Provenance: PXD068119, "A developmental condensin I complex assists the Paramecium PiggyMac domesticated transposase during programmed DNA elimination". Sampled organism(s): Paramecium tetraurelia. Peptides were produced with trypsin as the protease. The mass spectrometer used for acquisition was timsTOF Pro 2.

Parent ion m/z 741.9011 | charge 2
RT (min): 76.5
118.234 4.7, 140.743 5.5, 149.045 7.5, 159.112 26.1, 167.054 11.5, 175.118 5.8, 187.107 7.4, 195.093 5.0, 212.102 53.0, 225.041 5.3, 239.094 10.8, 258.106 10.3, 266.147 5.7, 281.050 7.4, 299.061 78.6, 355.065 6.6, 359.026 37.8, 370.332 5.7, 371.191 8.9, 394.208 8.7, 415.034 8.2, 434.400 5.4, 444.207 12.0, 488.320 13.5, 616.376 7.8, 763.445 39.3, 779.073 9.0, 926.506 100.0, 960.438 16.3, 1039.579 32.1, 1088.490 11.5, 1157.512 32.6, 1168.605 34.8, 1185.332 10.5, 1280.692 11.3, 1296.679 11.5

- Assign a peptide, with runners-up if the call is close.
  #1 SVQELYFQSLLR | 99%

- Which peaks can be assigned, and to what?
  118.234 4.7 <unassigned>, 140.743 5.5 <unassigned>, 149.045 7.5 <unassigned>, 159.112 26.1 <a2>, 167.054 11.5 <unassigned>, 175.118 5.8 <y1>, 187.107 7.4 <b2>, 195.093 5.0 <unassigned>, 212.102 53.0 <unassigned>, 225.041 5.3 <unassigned>, 239.094 10.8 <unassigned>, 258.106 10.3 <unassigned>, 266.147 5.7 <unassigned>, 281.050 7.4 <unassigned>, 299.061 78.6 <unassigned>, 355.065 6.6 <unassigned>, 359.026 37.8 <unassigned>, 370.332 5.7 <unassigned>, 371.191 8.9 <internal QEL>, 394.208 8.7 <unassigned>, 415.034 8.2 <unassigned>, 434.400 5.4 <unassigned>, 444.207 12.0 <b4>, 488.320 13.5 <y4>, 616.376 7.8 <y5>, 763.445 39.3 <y6>, 779.073 9.0 <unassigned>, 926.506 100.0 <y7>, 960.438 16.3 <unassigned>, 1039.579 32.1 <y8>, 1088.490 11.5 <unassigned>, 1157.512 32.6 <unassigned>, 1168.605 34.8 <unassigned>, 1185.332 10.5 <unassigned>, 1280.692 11.3 <unassigned>, 1296.679 11.5 <y10>